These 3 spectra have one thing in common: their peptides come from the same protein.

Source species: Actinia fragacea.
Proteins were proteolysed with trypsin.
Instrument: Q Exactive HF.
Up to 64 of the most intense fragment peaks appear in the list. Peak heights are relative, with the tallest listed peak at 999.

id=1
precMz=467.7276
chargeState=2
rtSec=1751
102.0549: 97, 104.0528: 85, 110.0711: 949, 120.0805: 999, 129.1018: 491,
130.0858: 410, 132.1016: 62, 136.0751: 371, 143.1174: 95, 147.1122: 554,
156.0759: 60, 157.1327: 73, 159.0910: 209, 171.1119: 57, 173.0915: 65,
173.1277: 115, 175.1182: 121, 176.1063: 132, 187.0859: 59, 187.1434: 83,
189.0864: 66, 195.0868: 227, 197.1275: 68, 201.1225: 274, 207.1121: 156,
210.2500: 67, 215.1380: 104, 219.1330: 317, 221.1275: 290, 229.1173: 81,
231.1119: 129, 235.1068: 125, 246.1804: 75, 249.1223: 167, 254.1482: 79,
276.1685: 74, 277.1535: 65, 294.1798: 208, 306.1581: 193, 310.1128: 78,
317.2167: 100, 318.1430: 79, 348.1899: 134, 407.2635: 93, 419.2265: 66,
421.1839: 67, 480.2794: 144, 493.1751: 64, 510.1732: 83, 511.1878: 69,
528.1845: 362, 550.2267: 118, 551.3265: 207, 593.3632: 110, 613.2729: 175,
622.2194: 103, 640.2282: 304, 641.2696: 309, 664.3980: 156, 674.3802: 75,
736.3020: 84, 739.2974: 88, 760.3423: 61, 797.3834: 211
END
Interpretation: HGMSDLFK
Confidence in the match: almost certain
Ion assignments:
147.1122	y1
294.1798	y2
407.2635	y3
797.3834	y7
195.0868	b2
528.1845	b5
641.2696	b6
129.1018	y1-18
130.0858	y1-17
276.1685	y2-18
277.1535	y2-17
510.1732	b5-18
613.2729	a6
201.1225	int DL-28
229.1173	int DL
104.0528	imm M
110.0711	imm H
120.0805	imm F

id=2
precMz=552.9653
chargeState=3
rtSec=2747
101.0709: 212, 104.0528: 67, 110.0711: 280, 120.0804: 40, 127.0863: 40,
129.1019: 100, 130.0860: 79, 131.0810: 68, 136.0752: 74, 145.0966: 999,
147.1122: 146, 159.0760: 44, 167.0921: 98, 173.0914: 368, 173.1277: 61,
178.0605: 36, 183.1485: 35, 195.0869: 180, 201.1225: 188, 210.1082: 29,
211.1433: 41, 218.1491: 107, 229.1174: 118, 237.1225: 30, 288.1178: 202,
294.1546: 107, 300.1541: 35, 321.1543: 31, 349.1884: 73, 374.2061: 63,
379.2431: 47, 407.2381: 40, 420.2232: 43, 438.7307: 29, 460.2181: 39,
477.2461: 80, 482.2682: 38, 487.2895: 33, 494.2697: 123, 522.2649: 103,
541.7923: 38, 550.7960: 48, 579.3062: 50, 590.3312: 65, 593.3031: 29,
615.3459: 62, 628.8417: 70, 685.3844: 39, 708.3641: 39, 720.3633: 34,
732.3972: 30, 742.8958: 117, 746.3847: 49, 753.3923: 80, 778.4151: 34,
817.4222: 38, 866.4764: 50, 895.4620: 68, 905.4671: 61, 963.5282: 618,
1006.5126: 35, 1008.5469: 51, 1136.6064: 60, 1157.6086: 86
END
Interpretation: TADLVGHPLYIQMAK
Confidence in the match: almost certain
Ion assignments:
147.1122	y1
218.1491	y2
349.1884	y3
477.2461	y4
590.3312	y5
753.3923	y6
866.4764	y7
963.5282	y8
482.2682	y8^2
550.7960	y9^2
1157.6086	y10
579.3062	y10^2
628.8417	y11^2
685.3844	y12^2
742.8958	y13^2
778.4151	y14^2
173.0914	b2
288.1178	b3
720.3633	b13^2
129.1019	y1-18
130.0860	y1-17
201.1225	y2-17
460.2181	y4-17
145.0966	a2
167.0921	int GH-28
183.1485	int PL-28
195.0869	int GH
211.1433	int PL
229.1174	int DL
294.1546	int VGH
300.1541	int ADL
374.2061	int PLY
407.2381	int LVGH
487.2895	int PLYI
615.3459	int PLYIQ
746.3847	int PLYIQM
101.0709	imm Q
104.0528	imm M
110.0711	imm H
136.0752	imm Y

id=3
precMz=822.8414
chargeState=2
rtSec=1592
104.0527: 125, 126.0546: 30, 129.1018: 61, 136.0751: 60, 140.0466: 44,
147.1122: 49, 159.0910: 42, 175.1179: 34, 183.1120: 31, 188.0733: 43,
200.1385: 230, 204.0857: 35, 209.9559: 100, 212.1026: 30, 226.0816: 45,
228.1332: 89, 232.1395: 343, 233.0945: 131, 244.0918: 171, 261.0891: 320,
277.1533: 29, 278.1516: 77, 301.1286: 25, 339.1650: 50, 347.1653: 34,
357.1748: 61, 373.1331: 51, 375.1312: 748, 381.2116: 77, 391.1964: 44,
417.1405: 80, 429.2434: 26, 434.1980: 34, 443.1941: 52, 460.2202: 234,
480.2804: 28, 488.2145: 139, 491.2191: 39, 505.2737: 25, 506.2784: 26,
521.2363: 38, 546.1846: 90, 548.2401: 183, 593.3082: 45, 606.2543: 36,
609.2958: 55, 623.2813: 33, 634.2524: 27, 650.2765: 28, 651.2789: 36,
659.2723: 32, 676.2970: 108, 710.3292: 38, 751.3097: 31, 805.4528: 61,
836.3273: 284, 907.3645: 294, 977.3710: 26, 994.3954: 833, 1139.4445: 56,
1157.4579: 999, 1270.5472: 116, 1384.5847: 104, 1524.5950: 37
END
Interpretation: MENIYSAC(+57.02)QGGSDGR
Confidence in the match: almost certain
Ion assignments:
175.1179	y1
232.1395	y2
347.1653	y3
434.1980	y4
491.2191	y5
548.2401	y6
676.2970	y7
836.3273	y8
907.3645	y9
994.3954	y10
1157.4579	y11
1270.5472	y12
1384.5847	y13
261.0891	b2
375.1312	b3
488.2145	b4
651.2789	b5
659.2723	y7-17
977.3710	y10-17
1139.4445	y11-18
634.2524	b5-17
233.0945	a2
460.2202	a4
623.2813	a5
200.1385	int NI-28
226.0816	int EN-18
228.1332	int NI
244.0918	int EN
277.1533	int IY
339.1650	int ENI-18
357.1748	int ENI
391.1964	int NIY
104.0527	imm M
136.0751	imm Y

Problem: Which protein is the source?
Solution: Guanylate cyclase (LOC116296150, A0A6P8HXB2, Actinia tenebrosa).

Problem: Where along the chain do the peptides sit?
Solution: HGMSDLFK (166-173), MENIYSACQGGSDGR (274-288), TADLVGHPLYIQMAK (758-772).

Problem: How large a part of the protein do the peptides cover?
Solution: Sequence coverage is 4% (38 of 1067 residues).